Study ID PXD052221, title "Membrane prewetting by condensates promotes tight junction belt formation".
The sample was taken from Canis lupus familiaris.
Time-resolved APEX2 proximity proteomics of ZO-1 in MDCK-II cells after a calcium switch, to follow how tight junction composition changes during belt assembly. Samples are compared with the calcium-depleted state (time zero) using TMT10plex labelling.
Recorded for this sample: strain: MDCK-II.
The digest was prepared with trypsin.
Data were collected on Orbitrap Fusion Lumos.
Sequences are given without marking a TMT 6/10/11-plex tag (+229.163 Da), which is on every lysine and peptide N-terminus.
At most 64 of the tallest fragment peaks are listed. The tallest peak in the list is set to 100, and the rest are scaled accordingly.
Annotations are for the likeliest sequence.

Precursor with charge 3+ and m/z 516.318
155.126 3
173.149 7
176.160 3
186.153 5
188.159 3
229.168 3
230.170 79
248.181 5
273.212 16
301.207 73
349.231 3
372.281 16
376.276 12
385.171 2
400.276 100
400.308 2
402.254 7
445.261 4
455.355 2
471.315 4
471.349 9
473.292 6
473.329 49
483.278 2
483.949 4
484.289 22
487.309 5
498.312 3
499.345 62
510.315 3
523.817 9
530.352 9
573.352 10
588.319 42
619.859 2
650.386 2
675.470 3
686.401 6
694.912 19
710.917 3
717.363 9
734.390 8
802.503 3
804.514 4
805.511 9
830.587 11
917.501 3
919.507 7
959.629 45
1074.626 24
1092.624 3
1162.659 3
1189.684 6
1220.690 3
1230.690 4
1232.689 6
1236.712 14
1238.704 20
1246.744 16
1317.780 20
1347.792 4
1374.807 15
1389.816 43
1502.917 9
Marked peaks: 376.276 [y1], 473.329 [y2], 830.587 [y3], 959.629 [y4], 573.352 [y6 2+], 1246.744 [y7], 301.207 [b1], 402.254 [b2], 473.292 [b3], 588.319 [b4], 717.363 [b5], 1074.626 [b6], 471.315 [y4-H2O 2+], 273.212 [a1], 510.315 [precursor-H2O 3+], 230.170 [intact tag]
Leading candidate: ATADEKPK - 0.99
Matched intensity: 45%; Bond coverage: 7 of 7; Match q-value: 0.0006; Observed mass: 1545.932 Da; Order taken from the database: none